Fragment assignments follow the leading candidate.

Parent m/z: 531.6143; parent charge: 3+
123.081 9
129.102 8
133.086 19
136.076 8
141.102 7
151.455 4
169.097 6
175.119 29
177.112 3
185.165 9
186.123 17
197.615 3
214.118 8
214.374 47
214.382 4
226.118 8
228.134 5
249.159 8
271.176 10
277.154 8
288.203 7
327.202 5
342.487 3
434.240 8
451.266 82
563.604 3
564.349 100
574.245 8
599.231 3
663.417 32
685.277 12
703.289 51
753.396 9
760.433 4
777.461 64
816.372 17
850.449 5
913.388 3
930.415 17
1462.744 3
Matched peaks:
  175.119 y1
  288.203 y2
  451.266 y3
  564.349 y4
  663.417 y5
  777.461 y6
  574.245 b5
  703.289 b6
  816.372 b7
  930.415 b8
  271.176 y2-NH3
  434.240 y3-NH3
  760.433 y6-NH3
  226.118 b2-NH3
  685.277 b6-H2O
  913.388 b8-NH3
  186.123 int. NV-CO
  214.118 int. NV
  228.134 int. IN
  249.159 int. IY-CO
  277.154 int. IY
  327.202 int. INV
  136.076 Imm-Y
Ranking:
  NKDTDEINVIYIR	secure, 98%
Elemental formula: C69H113N19O24 | Calculated monoisotopic mass: 1591.8206 Da | Intensity explained: 78% | Source protein: Ribosome hibernation promotion factor (hpf, P74518) | Species: Synechocystis sp. | Observed mass: 1591.821 Da | Residues whose order the peaks leave open: N1-D5

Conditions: Material from Synechocystis sp. PCC 6803 was analysed. Sample conditions: strain: PCC 6803 wild type; material: cells; genotype: wild type carrying rhamnose-inducible FLAG-tagged protein plasmid; medium: CD medium, high-density cultivation; time: 24 h after rhamnose induction; extract: anti-FLAG co-immunoprecipitation eluate. Digestion protease: trypsin. Spectra were acquired on Q Exactive HF. Fragment peaks have been charge-reduced to 1+ wherever their charge could be determined.